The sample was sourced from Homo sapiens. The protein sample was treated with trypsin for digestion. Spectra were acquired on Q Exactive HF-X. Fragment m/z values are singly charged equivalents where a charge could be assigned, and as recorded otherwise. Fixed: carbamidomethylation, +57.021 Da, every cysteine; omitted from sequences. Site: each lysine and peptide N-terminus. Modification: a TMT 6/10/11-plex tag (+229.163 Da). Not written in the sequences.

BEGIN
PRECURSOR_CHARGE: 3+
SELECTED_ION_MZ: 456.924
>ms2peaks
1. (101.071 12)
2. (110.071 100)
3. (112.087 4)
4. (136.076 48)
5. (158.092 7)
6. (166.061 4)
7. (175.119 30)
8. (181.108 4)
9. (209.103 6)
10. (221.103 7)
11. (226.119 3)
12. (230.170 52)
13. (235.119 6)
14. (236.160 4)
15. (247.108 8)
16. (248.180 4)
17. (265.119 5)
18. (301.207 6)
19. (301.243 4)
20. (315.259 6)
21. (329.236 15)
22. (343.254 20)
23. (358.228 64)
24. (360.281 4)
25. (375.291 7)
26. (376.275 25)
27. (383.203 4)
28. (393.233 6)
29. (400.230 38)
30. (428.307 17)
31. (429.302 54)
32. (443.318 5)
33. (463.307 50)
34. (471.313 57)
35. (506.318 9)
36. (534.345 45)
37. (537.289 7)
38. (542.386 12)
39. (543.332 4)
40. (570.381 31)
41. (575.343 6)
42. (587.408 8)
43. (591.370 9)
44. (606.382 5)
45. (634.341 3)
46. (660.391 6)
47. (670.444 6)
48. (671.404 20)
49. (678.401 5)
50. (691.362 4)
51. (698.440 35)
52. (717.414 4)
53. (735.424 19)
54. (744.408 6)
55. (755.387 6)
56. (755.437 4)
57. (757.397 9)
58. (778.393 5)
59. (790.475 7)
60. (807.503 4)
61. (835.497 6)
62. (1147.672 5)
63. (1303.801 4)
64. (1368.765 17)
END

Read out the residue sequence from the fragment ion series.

The precursor, m/z 456.924 with charge state 3+, has neutral mass 1367.750 Da.

y-ion series, C-terminus onward, starting at 19.018 (water plus a proton):
y1 175.119: +156.101 = R
y3 400.230: +225.111 = maybe P + Q; order not shown
y4 537.289: +137.059 = H
y5 634.341: +97.052 = P
y6 691.362: +57.021 = G
y7 778.393: +87.031 = S
Gap from the last y ion to MH+: 590.36 = an open gap

Series: b; read from: N-terminus; start: a proton (1.007):
b1 329.236: +328.229 = V with the terminal +229.16
b2 428.307: +99.071 = V
b3 591.370: +163.063 = Y
b4 678.401: +87.031 = S
b5 735.424: +57.023 = G

Combined: VVYSGPH[gap 225.111]R. These steps give only the mass of each gap.

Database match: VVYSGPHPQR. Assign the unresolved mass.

225.111 = PQ (calculated 225.111)
The whole peptide comes to 1367.751 Da, against 1367.750 measured.

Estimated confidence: confident, 99%
Labelled peaks: 175.12 = y1; 400.23 = y3; 537.29 = y4; 634.34 = y5; 691.36 = y6; 778.39 = y7; 329.24 = b1; 428.31 = b2; 591.37 = b3; 678.40 = b4; 735.42 = b5; 158.09 = y1-NH3; 383.20 = y3-NH3; 660.39 = b4-H2O; 717.41 = b5-H2O; 301.24 = a1; 1368.77 = precursor; 101.07 = imm(Q); 110.07 = imm(H); 112.09 = imm(R-NH3); 136.08 = imm(Y); 230.17 = cleaved tag